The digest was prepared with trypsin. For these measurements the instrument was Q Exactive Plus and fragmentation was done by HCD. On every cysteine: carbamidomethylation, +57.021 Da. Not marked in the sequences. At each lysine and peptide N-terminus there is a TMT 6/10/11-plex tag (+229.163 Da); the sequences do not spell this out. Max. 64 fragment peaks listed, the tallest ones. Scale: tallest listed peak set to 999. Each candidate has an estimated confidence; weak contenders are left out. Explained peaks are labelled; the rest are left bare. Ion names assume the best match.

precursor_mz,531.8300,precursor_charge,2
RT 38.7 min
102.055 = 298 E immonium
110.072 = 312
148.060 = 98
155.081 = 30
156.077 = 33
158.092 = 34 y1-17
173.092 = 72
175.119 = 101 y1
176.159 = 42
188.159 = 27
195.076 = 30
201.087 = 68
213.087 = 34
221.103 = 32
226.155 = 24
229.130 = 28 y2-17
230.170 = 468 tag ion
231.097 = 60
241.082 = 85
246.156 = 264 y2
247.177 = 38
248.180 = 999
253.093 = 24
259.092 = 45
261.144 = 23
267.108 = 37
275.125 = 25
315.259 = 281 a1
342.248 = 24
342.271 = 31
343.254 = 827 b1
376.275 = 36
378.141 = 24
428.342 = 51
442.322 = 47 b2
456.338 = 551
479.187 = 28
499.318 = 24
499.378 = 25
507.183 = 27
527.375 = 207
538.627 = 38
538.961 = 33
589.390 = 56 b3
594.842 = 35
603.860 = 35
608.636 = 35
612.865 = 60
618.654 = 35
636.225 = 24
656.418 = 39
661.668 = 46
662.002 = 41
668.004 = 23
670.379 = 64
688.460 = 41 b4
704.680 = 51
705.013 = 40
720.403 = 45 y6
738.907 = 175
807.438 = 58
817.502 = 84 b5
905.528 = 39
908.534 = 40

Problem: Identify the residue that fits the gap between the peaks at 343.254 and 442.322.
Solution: The distance between the peaks is 99.068, which fits the residue mass of valine (V), 99.068.

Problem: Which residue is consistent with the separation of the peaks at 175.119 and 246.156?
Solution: The spacing of 71.037 matches alanine (A), whose residue mass is 71.037.

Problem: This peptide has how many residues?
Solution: Peptide length = 7 residues.

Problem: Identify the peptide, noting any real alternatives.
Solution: LVFVEAR
Confidence in the match: 99%

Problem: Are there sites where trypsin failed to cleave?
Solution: Missed sites: 0.

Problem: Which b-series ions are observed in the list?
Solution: b1, b2, b3, b4 and b5.

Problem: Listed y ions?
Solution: y1, y2 and y6.